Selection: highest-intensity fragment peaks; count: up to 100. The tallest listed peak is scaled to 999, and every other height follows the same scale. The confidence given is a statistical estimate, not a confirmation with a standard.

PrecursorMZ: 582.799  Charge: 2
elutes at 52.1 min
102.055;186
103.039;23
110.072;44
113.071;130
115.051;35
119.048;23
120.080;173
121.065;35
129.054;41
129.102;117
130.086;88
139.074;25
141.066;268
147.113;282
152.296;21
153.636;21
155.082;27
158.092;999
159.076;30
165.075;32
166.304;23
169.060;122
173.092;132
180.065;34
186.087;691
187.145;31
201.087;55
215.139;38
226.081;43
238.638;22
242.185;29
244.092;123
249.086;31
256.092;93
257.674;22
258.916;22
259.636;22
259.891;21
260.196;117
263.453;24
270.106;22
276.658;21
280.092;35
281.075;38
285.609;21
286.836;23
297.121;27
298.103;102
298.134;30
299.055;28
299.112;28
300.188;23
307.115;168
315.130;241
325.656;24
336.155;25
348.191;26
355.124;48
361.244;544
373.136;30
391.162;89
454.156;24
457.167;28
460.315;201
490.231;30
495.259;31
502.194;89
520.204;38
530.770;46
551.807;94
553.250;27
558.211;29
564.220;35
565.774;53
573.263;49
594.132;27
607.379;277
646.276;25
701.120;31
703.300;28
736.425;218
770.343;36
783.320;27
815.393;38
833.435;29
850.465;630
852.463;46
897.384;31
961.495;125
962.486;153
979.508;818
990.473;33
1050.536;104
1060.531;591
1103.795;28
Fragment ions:
- 147.113: y1
- 260.196: y2
- 361.244: y3
- 460.315: y4
- 607.379: y5
- 736.425: y6
- 850.465: y7
- 979.508: y8
- 1050.536: y9
- 115.051: b1
- 186.087: b2
- 315.130: b3
- 558.211: b5
- 129.102: y1-H2O
- 130.086: y1-NH3
- 242.185: y2-H2O
- 833.435: y7-NH3
- 961.495: y8-H2O
- 962.486: y8-NH3
- 297.121: b3-H2O
- 158.092: a2
- 173.092: int(AE-CO)
- 187.145: int(TL-CO)
- 201.087: int(AE)
- 215.139: int(TL)
- 226.081: int(EN-H2O)
- 244.092: int(EN)
- 348.191: int(FVT)
- 355.124: int(ENE-H2O)
- 373.136: int(ENE)
- 391.162: int(NEF)
- 490.231: int(NEFV)
- 520.204: int(ENEF)
- 102.055: immonium E
- 120.080: immonium F
Best hit: (carb)-AAENEFVTLK (99%)
Modified residues: carbamylation on the N-terminus
Formula: C51H81N13O18
Monoisotopic mass: 1163.5823 Da
Intensity explained: 68%
Order not fixed by the main ion series: none

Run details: The biological source of the sample is Homo sapiens. HLA class I complexes immunoaffinity purified from cells, peptides eluted; some samples SILAC labelled or SCX fractionated; LC-MS/MS on Q Exactive. Experimental condition: strain: HCC1143; material: cells; extract: HLA class I bound peptides (immunoprecipitation); method: Q Exactive. Fragmentation technique: HCD.